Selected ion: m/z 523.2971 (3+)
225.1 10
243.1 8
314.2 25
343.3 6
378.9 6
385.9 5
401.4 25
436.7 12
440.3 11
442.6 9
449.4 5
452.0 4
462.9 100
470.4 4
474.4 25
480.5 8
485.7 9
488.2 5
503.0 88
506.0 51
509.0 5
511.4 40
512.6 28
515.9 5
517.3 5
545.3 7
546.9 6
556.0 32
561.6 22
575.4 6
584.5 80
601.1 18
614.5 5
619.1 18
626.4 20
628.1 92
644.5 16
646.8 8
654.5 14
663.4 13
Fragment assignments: {"343.3": "y3^2 +PHK(tmtpro)", "378.9": "y4^2 +A", "462.9": "y6^2 +PA", "556.0": "y8^2 +SV", "584.5": "y9^2 +G", "628.1": "y10^2 +S", "663.4": "y11^2 +A", "243.1": "b2 +(ac)-SL", "314.2": "b3 +A", "401.4": "b4 +S", "545.3": "b6 +GS", "644.5": "b7 +V", "619.1": "y10-H2O^2", "225.1": "b2-H2O", "440.3": "b5-H2O", "626.4": "b7-H2O", "442.6": "b10^2 or y11^3"}
Interpretation: (ac)-SLASGSVPAAPHK(tmtpro) (confident)
Mods: acetylation on the N-terminus and a TMTpro tag on K13
Calculated monoisotopic mass: 1566.8690 Da
Intensity explained: 56%
Bonds covered: 8 of 12
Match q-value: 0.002
Organism: Mus musculus
Neutral mass: 1566.869 Da

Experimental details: The sample derives from Mus musculus. Sample details: material: retina; mixed conditions: nine mouse strains at 4, 12 and 18 months, both sexes, plus pooled carrier channel. The enzyme used for digestion was trypsin. Measured on Orbitrap Eclipse (CID). Low-resolution MS/MS; allow 0.5 m/z on fragment masses.